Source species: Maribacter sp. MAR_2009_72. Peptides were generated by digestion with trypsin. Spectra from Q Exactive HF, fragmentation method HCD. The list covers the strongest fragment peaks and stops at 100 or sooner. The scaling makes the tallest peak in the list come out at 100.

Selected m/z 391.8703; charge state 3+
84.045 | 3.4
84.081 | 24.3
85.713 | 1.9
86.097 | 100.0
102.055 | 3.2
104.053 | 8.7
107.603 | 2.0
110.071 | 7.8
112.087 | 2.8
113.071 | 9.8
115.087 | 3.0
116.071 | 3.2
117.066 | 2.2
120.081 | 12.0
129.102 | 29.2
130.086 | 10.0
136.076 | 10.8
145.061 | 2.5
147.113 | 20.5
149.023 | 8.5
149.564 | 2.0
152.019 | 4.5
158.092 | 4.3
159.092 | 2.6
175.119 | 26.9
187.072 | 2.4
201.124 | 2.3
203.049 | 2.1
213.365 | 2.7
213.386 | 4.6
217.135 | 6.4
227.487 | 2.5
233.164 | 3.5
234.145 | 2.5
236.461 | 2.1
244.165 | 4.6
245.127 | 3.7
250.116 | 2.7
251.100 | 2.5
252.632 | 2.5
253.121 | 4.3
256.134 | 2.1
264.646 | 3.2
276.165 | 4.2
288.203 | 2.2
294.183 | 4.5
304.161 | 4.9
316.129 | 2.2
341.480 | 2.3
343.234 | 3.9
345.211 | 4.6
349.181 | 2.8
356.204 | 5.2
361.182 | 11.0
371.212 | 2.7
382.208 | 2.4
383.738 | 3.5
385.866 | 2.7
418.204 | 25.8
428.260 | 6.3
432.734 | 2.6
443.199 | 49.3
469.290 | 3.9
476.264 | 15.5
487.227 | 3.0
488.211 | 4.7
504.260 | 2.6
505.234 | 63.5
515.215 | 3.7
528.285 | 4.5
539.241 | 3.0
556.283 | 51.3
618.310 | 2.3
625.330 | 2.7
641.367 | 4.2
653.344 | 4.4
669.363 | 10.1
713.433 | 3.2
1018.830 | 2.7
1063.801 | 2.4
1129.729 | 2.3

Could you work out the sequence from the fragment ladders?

Neutral mass 1172.589 Da (precursor m/z 391.8703, 3+).

y-ion series, C-terminus onward, starting at 19.018 (water plus a proton):
y1 175.119: +156.101 = R
y2 304.161: +129.042 = E
y3 361.182: +57.021 = G
y4 418.204: +57.022 = G
y5 505.234: +87.030 = S
Between the last y ion and the whole peptide (MH+): 668.36 = a stretch that the mass alone does not identify

Reading from the N-terminal end, the b series starts at a proton (1.007):
b(n) 443.199: +442.192 = a stretch that the mass alone does not identify
b(n) 556.283: +113.084 = L/I
b(n) 669.363: +113.080 = L/I

Together the steps give (442.192 Da)LLSGGER, with each open stretch written as its mass. Read L as L or I.

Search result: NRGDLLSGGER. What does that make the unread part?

442.192 = NRGD (calculated 442.192)
The whole peptide comes to 1172.590 Da, against 1172.589 measured.

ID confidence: very high
Assignments:
immonium L/I: 86.097
y5: 505.234
b5: 556.283
b4: 443.199
y1: 175.119
y4: 418.204
y3: 361.182
b6: 669.363
y2: 304.161
y5-17: 488.211
a5: 528.285
y1-17: 158.092
y5(2+): 253.121
a6: 641.367
immonium E-18: 84.045
immonium E: 102.055
y5-18: 487.227
immonium R-17: 112.087
parent-18(3+): 385.866
int. SG: 145.061
int. GE: 187.072
int. LS: 201.124
int. SG-28: 117.066